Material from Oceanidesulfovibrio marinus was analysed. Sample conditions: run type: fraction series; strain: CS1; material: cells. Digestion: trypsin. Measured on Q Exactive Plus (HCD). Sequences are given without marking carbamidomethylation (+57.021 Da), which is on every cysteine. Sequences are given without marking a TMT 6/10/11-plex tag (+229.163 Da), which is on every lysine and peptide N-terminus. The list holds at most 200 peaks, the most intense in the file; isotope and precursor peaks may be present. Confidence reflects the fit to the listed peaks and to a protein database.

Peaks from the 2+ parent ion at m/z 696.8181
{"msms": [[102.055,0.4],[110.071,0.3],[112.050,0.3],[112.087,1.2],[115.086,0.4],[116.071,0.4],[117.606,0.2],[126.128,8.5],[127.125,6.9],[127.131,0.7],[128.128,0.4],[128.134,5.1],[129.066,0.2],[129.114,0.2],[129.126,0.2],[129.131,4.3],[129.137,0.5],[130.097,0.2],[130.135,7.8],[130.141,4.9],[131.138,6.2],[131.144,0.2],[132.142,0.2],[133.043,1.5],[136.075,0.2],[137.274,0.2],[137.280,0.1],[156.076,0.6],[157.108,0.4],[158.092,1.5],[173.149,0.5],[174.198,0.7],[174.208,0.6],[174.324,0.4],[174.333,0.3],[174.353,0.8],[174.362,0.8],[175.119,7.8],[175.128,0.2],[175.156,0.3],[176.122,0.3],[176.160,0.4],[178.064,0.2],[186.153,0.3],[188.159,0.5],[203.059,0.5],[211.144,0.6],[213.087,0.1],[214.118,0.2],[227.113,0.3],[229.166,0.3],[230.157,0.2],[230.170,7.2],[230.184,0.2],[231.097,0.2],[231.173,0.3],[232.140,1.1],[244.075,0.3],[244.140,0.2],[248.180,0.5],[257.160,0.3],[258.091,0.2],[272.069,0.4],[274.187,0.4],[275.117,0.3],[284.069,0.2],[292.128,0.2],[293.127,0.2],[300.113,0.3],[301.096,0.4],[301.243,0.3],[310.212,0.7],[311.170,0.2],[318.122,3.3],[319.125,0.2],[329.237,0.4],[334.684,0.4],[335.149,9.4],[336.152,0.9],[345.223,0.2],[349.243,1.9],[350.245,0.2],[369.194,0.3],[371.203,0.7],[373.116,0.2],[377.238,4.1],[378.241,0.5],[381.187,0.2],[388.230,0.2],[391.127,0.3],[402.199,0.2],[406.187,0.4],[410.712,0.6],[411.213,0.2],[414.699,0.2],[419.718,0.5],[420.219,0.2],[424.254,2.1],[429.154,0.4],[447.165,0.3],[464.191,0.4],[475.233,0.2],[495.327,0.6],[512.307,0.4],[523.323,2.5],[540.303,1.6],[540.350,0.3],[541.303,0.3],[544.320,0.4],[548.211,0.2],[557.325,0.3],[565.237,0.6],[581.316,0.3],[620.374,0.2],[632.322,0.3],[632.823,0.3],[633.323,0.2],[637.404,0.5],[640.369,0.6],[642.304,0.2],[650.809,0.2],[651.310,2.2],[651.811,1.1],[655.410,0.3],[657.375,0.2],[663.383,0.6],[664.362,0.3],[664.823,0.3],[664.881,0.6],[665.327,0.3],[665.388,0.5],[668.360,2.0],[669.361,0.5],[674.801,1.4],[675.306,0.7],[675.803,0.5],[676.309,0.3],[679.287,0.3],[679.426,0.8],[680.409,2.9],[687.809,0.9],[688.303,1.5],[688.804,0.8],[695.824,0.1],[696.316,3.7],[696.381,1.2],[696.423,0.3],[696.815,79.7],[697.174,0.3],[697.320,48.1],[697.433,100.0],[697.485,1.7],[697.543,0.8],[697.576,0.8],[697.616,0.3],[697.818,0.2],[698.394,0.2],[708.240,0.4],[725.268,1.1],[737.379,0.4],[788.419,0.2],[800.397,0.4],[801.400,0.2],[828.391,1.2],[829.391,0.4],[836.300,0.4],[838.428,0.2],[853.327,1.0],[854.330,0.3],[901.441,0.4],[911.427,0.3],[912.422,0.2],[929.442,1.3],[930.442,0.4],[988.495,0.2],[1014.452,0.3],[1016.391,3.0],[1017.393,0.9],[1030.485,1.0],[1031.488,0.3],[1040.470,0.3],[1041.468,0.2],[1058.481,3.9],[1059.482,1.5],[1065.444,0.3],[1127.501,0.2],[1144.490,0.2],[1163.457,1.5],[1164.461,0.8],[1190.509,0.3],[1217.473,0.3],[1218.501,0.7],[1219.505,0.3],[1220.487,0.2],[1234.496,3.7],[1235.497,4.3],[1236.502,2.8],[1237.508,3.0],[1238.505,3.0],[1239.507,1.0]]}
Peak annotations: y1+ +R (175.119); y2+ +C (335.149); y3+ +E (464.191); y4+ +T (565.237); y5+ +C (725.268); y6+ +Q (853.327); y7+ +Y (1016.391); b1+ +F (377.238); b2+ +Y (540.303); b3+ +Q (668.360); b4+ +C (828.391); b5+ +T (929.442); b6+ +E (1058.481); b7+ +C (1218.501); y1-H2O+ (157.108); y1-NH3+ (158.092); y2-NH3+ (318.122); y3-NH3+ (447.165); y4-NH3+ (548.211); y5-NH3+ (708.240); y6-NH3+ (836.300); b5-H2O+ (911.427); b6-H2O+ (1040.470); a1+ (349.243); a2+ (512.307); a3+ (640.369); a4+ (800.397); a5+ (901.441); a6+ (1030.485); a7+ (1190.509); precursor-H2O++ (687.809); precursor-NH3++ (688.303); precursor++ (696.815); internal-TE-H2O (213.087); internal-TE (231.097); internal-YQ (292.128); internal-CTE-H2O (373.116); internal-CTE (391.127); immonium E (102.055); immonium R-NH3 (112.087); immonium R (129.114); immonium C(cam) (133.043); immonium Y (136.075); cleaved tag (230.170); reporter ion (126.128); reporter ion (127.125); reporter ion (127.131); reporter ion (128.128); reporter ion (128.134); reporter ion (129.126); reporter ion (129.131); reporter ion (129.137); reporter ion (130.135); reporter ion (130.141); reporter ion (131.138); reporter ion (131.144); reporter ion isotope (132.142); y1+ isotope (176.122); cleaved tag isotope (231.173); y2-NH3+ isotope (319.125); y2+ isotope (336.152); a1+ isotope (350.245); b1+ isotope (378.241); b2+ isotope (541.303); b3+ isotope (669.361); precursor-NH3++ isotope (688.804); precursor++ isotope (697.320); a4+ isotope (801.400); b4+ isotope (829.391); y6+ isotope (854.330); b5+ isotope (930.442); y7+ isotope (1017.393); a6+ isotope (1031.488); b6-H2O+ isotope (1041.468); b6+ isotope (1059.482); b7+ isotope (1219.505)
ID: FYQCTECR, probability 0.99
Modifications: only the fixed ones
Calculated monoisotopic mass: 1391.6165 Da
Mass error: +3.7 ppm
Intensity explained: 58%
Backbone bonds with an ion: 7 of 7
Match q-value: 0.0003
Observed mass: 1391.622 Da
Peptide ends: one end was not made by the enzyme
Residues whose order the peaks leave open: none